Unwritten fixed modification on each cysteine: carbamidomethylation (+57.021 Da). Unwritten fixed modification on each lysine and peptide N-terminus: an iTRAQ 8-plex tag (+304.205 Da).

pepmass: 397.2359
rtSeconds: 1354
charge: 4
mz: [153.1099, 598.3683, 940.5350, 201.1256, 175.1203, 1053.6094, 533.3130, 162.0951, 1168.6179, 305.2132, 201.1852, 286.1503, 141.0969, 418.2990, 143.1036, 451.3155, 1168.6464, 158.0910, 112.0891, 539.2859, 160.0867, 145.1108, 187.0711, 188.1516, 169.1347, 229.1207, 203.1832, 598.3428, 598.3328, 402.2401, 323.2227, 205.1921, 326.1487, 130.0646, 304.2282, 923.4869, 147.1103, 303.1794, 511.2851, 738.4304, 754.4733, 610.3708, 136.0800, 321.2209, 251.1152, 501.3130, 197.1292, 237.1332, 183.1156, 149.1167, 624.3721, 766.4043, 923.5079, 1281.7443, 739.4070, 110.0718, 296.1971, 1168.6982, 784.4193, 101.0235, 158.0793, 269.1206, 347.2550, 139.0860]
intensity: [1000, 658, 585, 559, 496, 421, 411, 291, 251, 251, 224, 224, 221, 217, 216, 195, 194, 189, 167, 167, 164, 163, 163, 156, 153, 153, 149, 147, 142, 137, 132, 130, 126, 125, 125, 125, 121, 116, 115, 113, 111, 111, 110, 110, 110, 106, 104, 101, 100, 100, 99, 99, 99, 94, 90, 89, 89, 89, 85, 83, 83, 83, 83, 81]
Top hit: IDLGERPVVQR
Chance of being right: 99%
Modified residues: only the fixed ones
Calculated mass: 1584.9254 Da
Intensity explained: 36%
Bond coverage: 9 of 10
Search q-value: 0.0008
Organism: Felis catus
Observed mass: 1584.914 Da
Order not shown by the fragments: G4-E5
Assigned peaks: 598.3683 -> y5+, 940.5350 -> y8+, 175.1203 -> y1+, 1053.6094 -> y9+, 533.3130 -> b2+, 305.2132 -> tag ion, 286.1503 -> y2-NH3+, 418.2990 -> b1+, 1168.6464 -> y10+, 158.0910 -> y1-NH3+, 402.2401 -> y3+, 303.1794 -> y2+, 754.4733 -> y6+, 501.3130 -> y4+, 923.5079 -> y8-NH3+, 296.1971 -> int(PVV)

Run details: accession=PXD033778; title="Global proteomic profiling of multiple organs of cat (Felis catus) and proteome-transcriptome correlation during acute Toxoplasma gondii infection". The sample was taken from Felis catus. Recorded for this sample: time: 7 days post-infection. Protease for the digest: trypsin. Mass spectrometer: TripleTOF 5600.